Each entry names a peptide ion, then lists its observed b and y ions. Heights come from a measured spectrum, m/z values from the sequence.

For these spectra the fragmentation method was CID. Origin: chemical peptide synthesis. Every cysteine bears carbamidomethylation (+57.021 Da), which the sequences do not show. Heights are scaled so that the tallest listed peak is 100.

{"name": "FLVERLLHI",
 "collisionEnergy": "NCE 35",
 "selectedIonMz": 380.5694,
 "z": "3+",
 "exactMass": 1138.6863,
 "ms2": [[440.274,100,"y7²⁺"],[496.816,19,"y8²⁺"],[261.160,10,"b2"],[390.740,3,"y6²⁺"],[504.803,3,"b8²⁺"],[269.161,1,"y2"],[326.219,1,"y5²⁺"],[132.102,1,"y1"],[495.329,1,"y4"],[323.190,1,"b5²⁺"],[871.540,1,"b7"],[651.430,1,"y5"],[780.473,1,"y6"],[489.271,1,"b4"],[758.456,1,"b6"],[436.274,1,"b7²⁺"],[382.245,1,"y3"],[248.168,1,"y4²⁺"],[135.084,1,"y2²⁺"],[379.732,1,"b6²⁺"]]}

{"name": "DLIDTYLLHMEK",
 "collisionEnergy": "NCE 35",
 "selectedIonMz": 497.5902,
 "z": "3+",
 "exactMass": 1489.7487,
 "ms2": [[631.826,100,"y10²⁺"],[575.284,32,"y9²⁺"],[229.118,12,"b2"],[517.771,4,"y8²⁺"],[342.202,3,"b3"],[467.247,1,"y7²⁺"],[385.715,1,"y6²⁺"],[457.229,1,"b4"],[407.196,1,"y3"],[544.255,1,"y4"],[688.368,1,"y11²⁺"],[329.173,1,"y5²⁺"],[272.631,1,"y4²⁺"],[608.308,1,"b10²⁺"],[721.340,1,"b6"],[657.339,1,"y5"],[770.423,1,"y6"],[672.829,1,"b11²⁺"],[542.787,1,"b9²⁺"],[558.277,1,"b5"],[276.155,1,"y2"],[834.424,1,"b7"],[1084.567,1,"b9"],[147.113,1,"y1"],[204.102,1,"y3²⁺"]]}

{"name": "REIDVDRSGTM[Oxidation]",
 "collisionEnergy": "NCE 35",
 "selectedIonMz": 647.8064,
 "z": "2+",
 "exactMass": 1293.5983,
 "ms2": [[514.262,100,"b4"],[728.357,60,"b6"],[781.351,48,"y7"],[567.255,35,"y5"],[565.283,12,"b10²⁺"],[442.733,11,"b7²⁺"],[486.249,7,"b8²⁺"],[613.330,6,"b5"],[286.151,4,"b2"],[399.235,4,"b3"],[1009.462,3,"y9"],[682.282,3,"y6"],[1138.505,3,"y10"],[896.378,2,"y8"],[884.458,1,"b7"],[411.154,1,"y4"],[267.101,1,"y2"],[1129.560,1,"b10"],[505.235,1,"y9²⁺"],[569.756,1,"y10²⁺"],[324.122,1,"y3"],[391.179,1,"y7²⁺"],[448.693,1,"y8²⁺"],[307.169,1,"b5²⁺"],[284.131,1,"y5²⁺"],[1028.512,1,"b9"],[971.490,1,"b8"]]}

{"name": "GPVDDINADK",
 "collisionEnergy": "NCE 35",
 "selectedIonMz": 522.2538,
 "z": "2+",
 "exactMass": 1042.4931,
 "ms2": [[790.358,100,"y7"],[889.426,35,"y8"],[675.331,24,"y6"],[493.743,18,"y9²⁺"],[447.220,16,"y4"],[560.304,15,"y5"],[254.150,14,"b3"],[369.177,12,"b4"],[484.204,10,"b5"],[597.288,8,"b6"],[155.081,7,"b2"],[445.217,7,"y8²⁺"],[897.395,6,"b9"],[333.177,6,"y3"],[262.140,5,"y2"],[782.368,3,"b8"],[711.331,2,"b7"],[338.169,1,"y6²⁺"],[280.656,1,"y5²⁺"],[147.113,1,"y1"],[986.479,1,"y9"]]}